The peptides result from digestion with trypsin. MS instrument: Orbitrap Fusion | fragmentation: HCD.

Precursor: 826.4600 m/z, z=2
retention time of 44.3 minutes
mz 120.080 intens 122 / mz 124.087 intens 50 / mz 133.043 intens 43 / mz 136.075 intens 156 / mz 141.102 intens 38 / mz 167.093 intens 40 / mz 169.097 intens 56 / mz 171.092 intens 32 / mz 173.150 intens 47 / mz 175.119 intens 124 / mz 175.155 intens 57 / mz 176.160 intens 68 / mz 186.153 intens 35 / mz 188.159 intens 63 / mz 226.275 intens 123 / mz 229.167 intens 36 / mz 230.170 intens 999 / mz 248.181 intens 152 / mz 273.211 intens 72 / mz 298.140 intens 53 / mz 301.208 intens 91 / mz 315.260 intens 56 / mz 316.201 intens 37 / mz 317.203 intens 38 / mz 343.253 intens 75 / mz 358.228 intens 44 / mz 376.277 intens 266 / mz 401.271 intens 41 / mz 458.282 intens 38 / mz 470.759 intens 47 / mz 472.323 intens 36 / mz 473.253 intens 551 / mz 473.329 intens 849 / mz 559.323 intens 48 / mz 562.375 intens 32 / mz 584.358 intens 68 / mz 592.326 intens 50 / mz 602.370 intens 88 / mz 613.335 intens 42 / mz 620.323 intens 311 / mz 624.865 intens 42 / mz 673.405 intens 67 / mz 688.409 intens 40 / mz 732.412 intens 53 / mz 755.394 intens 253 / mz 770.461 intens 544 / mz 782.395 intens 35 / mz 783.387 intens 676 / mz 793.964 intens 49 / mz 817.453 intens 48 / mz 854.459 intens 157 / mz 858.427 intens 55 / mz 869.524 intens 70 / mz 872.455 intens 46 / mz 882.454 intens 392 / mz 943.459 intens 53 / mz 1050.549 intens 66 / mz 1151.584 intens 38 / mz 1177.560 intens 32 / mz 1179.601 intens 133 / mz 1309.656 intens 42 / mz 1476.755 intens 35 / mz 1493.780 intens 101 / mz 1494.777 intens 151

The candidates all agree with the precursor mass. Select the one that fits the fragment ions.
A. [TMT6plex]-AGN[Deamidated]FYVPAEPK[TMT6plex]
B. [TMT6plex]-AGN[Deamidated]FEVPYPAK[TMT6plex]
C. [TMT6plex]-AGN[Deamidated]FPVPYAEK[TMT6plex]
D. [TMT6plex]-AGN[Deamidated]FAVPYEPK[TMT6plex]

A
Per candidate, the matched b and y ions number 14 for A, 5 for B, 5 for C and 9 for D.

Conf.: very high, 99%
Peaks accounted for: 376.28 is y_1; 473.33 is y_2; 602.37 is y_3; 673.41 is y_4; 770.46 is y_5; 869.52 is y_6; 301.21 is b_1; 358.23 is b_2; 473.25 is b_3; 620.32 is b_4; 783.39 is b_5; 882.45 is b_6; 1050.55 is b_8; 1179.60 is b_9; 584.36 is y_3-H2O; 273.21 is a_1; 592.33 is a_4; 755.39 is a_5; 854.46 is a_6; 817.45 is parent-H2O++; 141.10 is internal-PA-CO; 169.10 is internal-PA; 298.14 is internal-PAE; 120.08 is immonium F; 136.08 is immonium Y; 230.17 is cleaved tag